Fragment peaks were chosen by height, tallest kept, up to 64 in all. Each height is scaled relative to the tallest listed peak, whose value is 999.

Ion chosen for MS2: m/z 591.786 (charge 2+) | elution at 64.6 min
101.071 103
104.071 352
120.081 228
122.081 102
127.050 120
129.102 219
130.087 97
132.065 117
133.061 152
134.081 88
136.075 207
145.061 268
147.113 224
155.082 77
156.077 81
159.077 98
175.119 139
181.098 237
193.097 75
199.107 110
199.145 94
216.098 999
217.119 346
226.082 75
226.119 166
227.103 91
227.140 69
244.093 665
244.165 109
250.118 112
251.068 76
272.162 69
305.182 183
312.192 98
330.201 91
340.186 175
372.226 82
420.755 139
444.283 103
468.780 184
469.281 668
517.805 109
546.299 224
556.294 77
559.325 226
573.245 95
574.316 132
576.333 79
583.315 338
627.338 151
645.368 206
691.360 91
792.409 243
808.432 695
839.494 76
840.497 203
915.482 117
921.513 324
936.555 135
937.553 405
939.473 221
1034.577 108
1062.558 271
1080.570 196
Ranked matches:
1) D[Carbamidomethyl]AFTDSAISAK: 0.45
2) [Carbamidomethyl]-DAFTDSAISAK: 0.25
The doubt is over which residue is modified.
Precursor neutral mass: 1181.557 Da
Peak assignments under the best match:
101.071 103 ?
104.071 352 ?
120.081 228 Imm-F
122.081 102 ?
127.050 120 ?
129.102 219 y1-H2O
130.087 97 y1-NH3
132.065 117 ?
133.061 152 ?
134.081 88 ?
136.075 207 ?
145.061 268 a1
147.113 224 y1
155.082 77 ?
156.077 81 ?
159.077 98 ?
175.119 139 ?
181.098 237 ?
193.097 75 ?
199.107 110 ?
199.145 94 ?
216.098 999 a2
217.119 346 ?
226.082 75 b2-H2O
226.119 166 ?
227.103 91 ?
227.140 69 ?
244.093 665 b2
244.165 109 ?
250.118 112 ?
251.068 76 ?
272.162 69 int. SAI
305.182 183 y3
312.192 98 ?
330.201 91 ?
340.186 175 ?
372.226 82 ?
420.755 139 ?
444.283 103 ?
468.780 184 ?
469.281 668 ?
517.805 109 ?
546.299 224 ?
556.294 77 ?
559.325 226 ?
573.245 95 ?
574.316 132 ?
576.333 79 y6
583.315 338 ?
627.338 151 ?
645.368 206 ?
691.360 91 y7
792.409 243 y8
808.432 695 ?
839.494 76 ?
840.497 203 ?
915.482 117 ?
921.513 324 ?
936.555 135 ?
937.553 405 ?
939.473 221 y9
1034.577 108 ?
1062.558 271 ?
1080.570 196 ?

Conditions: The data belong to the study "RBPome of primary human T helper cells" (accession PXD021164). The sample under study is from Homo sapiens. The sample: material: CD4+ T helper cells (TH0 culture); treatment: UV crosslinking; extract: oligo-dT RNA interactome capture eluate, RNase treated. The protease here was trypsin. Tandem mass spectra were obtained on Q Exactive HF by means of HCD fragmentation.